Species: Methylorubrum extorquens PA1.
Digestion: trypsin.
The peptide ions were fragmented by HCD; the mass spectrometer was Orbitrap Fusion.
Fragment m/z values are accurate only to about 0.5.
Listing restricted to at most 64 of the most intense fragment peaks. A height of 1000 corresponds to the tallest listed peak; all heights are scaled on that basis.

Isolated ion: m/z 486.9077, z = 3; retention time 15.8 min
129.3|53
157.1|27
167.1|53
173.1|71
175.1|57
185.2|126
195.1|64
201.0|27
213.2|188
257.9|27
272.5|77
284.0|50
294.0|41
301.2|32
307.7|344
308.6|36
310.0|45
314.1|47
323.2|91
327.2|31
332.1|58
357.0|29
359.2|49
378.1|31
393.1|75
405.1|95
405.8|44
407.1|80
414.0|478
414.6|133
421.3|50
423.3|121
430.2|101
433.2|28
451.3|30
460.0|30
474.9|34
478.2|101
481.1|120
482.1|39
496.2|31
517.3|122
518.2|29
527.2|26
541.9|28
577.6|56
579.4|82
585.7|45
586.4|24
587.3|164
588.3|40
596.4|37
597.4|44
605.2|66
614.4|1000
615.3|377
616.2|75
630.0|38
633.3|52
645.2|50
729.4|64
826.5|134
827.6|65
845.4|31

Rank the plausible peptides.
EATHGHPDPSAAIR (confidence 99%)

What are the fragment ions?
{"173.1": "a2", "175.1": "y1", "201.0": "b2", "307.7": "y6++", "359.2": "y3", "405.1": "y8-H2O++ or y8-NH3++", "414.0": "y8++", "423.3": "b8++", "430.2": "y4", "478.2": "b5-H2O", "481.1": "precursor-H2O+++", "496.2": "b5", "517.3": "y5", "518.2": "y5 iso1", "579.4": "y11++", "586.4": "b12++", "596.4": "y6-H2O", "614.4": "y6", "615.3": "y6 iso1", "630.0": "y12++", "633.3": "b6", "729.4": "y7", "826.5": "y8", "827.6": "y8 iso1", "845.4": "b8"}

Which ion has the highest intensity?
The signal at m/z 614.4 corresponds to y6, namely the last 6 residues (PSAAIR), charge 1+.

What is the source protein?
Glucokinase (KEC54_25330, A0AAX3WE28), residues 34 to 47; it is shared, with other genes numbering 1.